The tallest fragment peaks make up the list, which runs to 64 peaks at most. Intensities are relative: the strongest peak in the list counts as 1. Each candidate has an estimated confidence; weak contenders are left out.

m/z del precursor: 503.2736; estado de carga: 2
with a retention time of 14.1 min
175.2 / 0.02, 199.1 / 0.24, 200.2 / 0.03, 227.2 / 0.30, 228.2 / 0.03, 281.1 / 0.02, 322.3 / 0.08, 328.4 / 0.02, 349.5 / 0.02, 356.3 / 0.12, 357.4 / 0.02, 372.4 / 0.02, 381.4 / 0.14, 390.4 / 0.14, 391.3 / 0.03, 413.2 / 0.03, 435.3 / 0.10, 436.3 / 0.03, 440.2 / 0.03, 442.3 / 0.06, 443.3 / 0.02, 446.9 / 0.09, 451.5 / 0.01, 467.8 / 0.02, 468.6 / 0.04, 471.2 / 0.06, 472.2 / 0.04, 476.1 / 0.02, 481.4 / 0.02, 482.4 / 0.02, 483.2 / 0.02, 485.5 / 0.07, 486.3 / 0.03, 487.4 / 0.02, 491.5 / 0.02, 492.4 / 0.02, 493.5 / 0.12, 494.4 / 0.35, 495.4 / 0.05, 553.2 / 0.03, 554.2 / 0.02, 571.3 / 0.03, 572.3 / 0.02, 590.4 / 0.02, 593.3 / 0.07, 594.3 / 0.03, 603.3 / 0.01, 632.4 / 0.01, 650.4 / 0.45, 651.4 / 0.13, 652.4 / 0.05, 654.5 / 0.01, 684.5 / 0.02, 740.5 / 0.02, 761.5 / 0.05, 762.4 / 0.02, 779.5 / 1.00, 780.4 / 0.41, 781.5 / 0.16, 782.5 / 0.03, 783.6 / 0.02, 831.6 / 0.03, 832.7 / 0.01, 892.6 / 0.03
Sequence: LLEGSAIM(ox)R 0.99
Modified residues: oxidation on M8
Monoisotopic mass: 1004.5325 Da
Error: +0.2 ppm
Bonds covered: 7 of 8
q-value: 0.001
Protein match: Small ribosomal subunit protein uS4 (LINF_070012400, A0A6L0XRV2)
Residues: 69-77
Measured neutral mass: 1004.533 Da
Fragment annotation: {"175.2": "y_1", "199.1": "a_2", "227.2": "b_2", "322.3": "y_2", "328.4": "a_3", "356.3": "b_3", "357.4": "b_3 13C", "381.4": "y_7-H2O++", "390.4": "y_7++", "413.2": "b_4", "435.3": "y_3", "436.3": "y_3 13C", "446.9": "y_8++", "482.4": "b_5-H2O", "494.4": "p-H2O++", "571.3": "b_6", "593.3": "y_5", "594.3": "y_5 13C", "650.4": "y_6", "651.4": "y_6 13C", "684.5": "b_7", "779.5": "y_7", "780.4": "y_7 13C", "831.6": "b_8", "832.7": "b_8 13C", "892.6": "y_8"}

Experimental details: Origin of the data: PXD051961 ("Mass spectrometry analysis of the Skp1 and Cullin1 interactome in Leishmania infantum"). The sample originates from Leishmania infantum. Sample conditions: material: promastigote cells; genotype: parental Cas9 T7 (untagged control); treatment: anti-myc pull-down, no bait (control); extract: anti-myc immunoprecipitate, on-bead tryptic digest. Digestion was done with trypsin. Fragmentation was carried out by CID, with LTQ Orbitrap Velos as the instrument. The fragment scans are low resolution (about ±0.5 m/z).